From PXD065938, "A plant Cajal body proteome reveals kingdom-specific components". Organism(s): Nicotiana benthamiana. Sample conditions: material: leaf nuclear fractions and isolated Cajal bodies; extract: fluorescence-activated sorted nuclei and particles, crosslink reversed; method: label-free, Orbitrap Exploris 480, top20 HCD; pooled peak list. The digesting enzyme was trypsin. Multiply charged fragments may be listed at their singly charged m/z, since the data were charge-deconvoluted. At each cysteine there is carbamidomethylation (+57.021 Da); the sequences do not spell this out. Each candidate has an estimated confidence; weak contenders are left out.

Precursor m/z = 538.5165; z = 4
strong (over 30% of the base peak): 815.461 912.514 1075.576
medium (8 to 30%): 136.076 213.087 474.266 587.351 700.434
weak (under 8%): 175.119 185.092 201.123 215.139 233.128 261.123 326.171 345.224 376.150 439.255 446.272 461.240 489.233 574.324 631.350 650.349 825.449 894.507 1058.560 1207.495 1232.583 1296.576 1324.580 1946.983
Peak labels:
345.224: y3
631.350: y7
1296.576: a13
175.119: y1
1207.495: b12-H2O
1324.580: b13
1946.983: y20
446.272: y4
574.324: y6
Possible peptides:
1. GM(ox)EVIDTGAPISVPVGGATLGR with a calcium ion in place of two protons (+37.947 Da); the site is not settled (40%)
2. anything else (60%)
Measured neutral mass: 2150.037 Da